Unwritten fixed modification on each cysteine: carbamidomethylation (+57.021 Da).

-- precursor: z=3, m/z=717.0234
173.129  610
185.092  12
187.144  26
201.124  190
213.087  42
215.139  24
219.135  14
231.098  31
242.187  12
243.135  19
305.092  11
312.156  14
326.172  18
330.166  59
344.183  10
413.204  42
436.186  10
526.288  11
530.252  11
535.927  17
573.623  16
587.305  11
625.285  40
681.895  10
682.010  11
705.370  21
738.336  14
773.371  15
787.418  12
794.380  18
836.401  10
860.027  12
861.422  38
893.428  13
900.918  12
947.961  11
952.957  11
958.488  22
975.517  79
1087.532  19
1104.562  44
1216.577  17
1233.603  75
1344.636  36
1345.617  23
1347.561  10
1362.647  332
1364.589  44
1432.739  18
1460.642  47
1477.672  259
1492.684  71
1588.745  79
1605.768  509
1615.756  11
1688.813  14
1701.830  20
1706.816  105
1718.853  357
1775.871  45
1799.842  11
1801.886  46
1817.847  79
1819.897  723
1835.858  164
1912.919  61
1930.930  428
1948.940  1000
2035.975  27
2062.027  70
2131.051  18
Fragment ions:
m/z 219.135: y(2) +SL
m/z 436.186: y(4) +CG
m/z 705.370: y(6) +RI
m/z 975.517: y(8) +NR
m/z 1104.562: y(9) +E
m/z 1233.603: y(10) +E
m/z 1362.647: y(11) +E
m/z 1477.672: y(12) +D
m/z 1605.768: y(13) +K
m/z 1718.853: y(14) +L
m/z 1819.897: y(15) +T
m/z 1948.940: y(16) +E
m/z 2062.027: y(17) +L
m/z 201.124: b(2) +SL
m/z 330.166: b(3) +E
m/z 787.418: b(7)
m/z 1930.930: b(16)
m/z 344.183: y(6)-H2O(2+)
m/z 958.488: y(8)-NH3
m/z 1087.532: y(9)-NH3
m/z 1216.577: y(10)-NH3
m/z 1344.636: y(11)-H2O
m/z 1345.617: y(11)-NH3
m/z 1460.642: y(12)-NH3
m/z 1588.745: y(13)-NH3
m/z 794.380: y(13)-H2O(2+)
m/z 1701.830: y(14)-NH3
m/z 1801.886: y(15)-H2O
m/z 312.156: b(3)-H2O
m/z 413.204: b(4)-H2O
m/z 526.288: b(5)-H2O
m/z 1912.919: b(16)-H2O
m/z 173.129: a(2)
m/z 187.144: internal TL-CO
m/z 213.087: internal ET-H2O
m/z 215.139: internal TL
m/z 231.098: internal ET
m/z 242.187: internal LK
m/z 243.135: internal LE
m/z 305.092: internal CGS
Plausible peptides:
- SLETLKDEEENRRICGSL (confident)
PTMs: only the fixed ones
Error: +0.1 ppm
From protein: Synaptonemal complex protein 4 (syp-4, Q9N5K3)
Protein positions: 241-258
Termini: one end was not made by the enzyme
Order taken from the database: N11-R12, R13-I14, C15-G16, S17-L18

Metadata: Sample from Caenorhabditis elegans. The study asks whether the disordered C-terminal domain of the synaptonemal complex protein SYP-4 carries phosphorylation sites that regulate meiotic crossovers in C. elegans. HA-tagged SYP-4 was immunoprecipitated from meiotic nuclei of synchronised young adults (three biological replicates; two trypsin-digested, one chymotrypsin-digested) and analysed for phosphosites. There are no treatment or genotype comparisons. Experimental condition: strain: syp-4::ha(ie29); gfp::cosa-1(meIs8); genotype: HA-tagged SYP-4, GFP-tagged COSA-1; material: meiotic nuclei from germline; time: young adult (48 hours after L1); medium: peptone-enriched nematode growth medium with E. coli OP50; treatment: bait: anti-HA antibody (SYP-4::HA); extract: anti-HA immunoprecipitation, in-gel digestion. enzyme=chymotrypsin.